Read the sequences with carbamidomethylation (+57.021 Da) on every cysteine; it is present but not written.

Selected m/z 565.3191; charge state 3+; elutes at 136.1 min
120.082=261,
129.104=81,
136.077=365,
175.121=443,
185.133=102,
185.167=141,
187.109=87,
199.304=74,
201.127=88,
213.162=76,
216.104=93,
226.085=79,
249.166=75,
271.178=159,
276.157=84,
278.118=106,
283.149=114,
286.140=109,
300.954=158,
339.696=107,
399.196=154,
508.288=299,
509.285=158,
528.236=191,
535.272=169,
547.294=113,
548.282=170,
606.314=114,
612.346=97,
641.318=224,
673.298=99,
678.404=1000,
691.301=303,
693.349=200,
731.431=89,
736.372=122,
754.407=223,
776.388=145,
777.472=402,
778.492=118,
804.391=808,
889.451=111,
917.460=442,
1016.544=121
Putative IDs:
  YPTAEEILVLGGYLR 90%
Molecular formula: C79H124N18O23
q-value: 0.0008
From protein: Phostensin (PPP1R18, Q6NYC8)
Residues: 506-520
Organism: Homo sapiens
Observed mass: 1692.935 Da
Fragment ions:
136.077 → imm. Y
175.121 → y1
185.167 → internal LV-CO
213.162 → internal LV
271.178 → y2-NH3
278.118 → internal GGY
339.696 → y6++
508.288 → y4
528.236 → internal PTAEE
548.282 → y5-NH3
641.318 → internal PTAEEI
673.298 → b6-H2O
678.404 → y6
691.301 → b6
776.388 → a7
777.472 → y7
804.391 → b7
917.460 → b8
1016.544 → b9

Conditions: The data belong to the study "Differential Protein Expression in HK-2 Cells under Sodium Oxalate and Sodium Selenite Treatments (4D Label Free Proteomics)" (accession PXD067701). The sample is from Homo sapiens. Experimental condition: strain: HK-2; material: cells; treatment: sodium oxalate. Enzyme: trypsin. Spectra were recorded on Q Exactive using HCD fragmentation.